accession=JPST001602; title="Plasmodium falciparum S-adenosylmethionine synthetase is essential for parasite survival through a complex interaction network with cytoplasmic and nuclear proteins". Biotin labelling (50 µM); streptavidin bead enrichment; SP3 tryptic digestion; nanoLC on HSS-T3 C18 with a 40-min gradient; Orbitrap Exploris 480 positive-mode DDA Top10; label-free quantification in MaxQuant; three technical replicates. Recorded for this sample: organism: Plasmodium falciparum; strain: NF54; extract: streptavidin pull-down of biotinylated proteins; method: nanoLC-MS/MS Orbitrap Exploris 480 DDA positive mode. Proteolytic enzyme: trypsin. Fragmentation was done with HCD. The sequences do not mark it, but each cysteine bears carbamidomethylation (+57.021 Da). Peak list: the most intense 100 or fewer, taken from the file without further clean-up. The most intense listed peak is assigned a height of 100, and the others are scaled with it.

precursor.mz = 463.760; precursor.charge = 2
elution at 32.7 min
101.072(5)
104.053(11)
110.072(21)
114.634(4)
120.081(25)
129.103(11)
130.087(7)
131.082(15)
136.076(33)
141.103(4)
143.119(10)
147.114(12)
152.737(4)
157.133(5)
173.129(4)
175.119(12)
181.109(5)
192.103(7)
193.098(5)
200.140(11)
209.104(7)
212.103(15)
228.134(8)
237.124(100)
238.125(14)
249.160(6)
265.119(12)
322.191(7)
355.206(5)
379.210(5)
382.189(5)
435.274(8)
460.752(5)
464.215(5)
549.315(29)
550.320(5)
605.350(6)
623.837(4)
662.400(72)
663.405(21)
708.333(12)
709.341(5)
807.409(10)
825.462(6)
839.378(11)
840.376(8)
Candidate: TYLNLFR (prob. 99%)
Elemental formula: C44H67N11O11; Theoretical neutral mass: 925.5022 Da; Share of listed intensity explained: 60%; Backbone bonds with an ion: 6 of 6; Neutral mass: 925.505 Da; Residues whose order the peaks leave open: none
Fragment ions: 175.119: y1; 322.191: y2; 435.274: y3; 549.315: y4; 662.400: y5; 825.462: y6; 265.119: b2; 237.124: a2; 200.140: LN-CO internal; 228.134: LN internal; 120.081: imm(F); 136.076: imm(Y); 238.125: a2 13C; 550.320: y4 13C; 663.405: y5 13C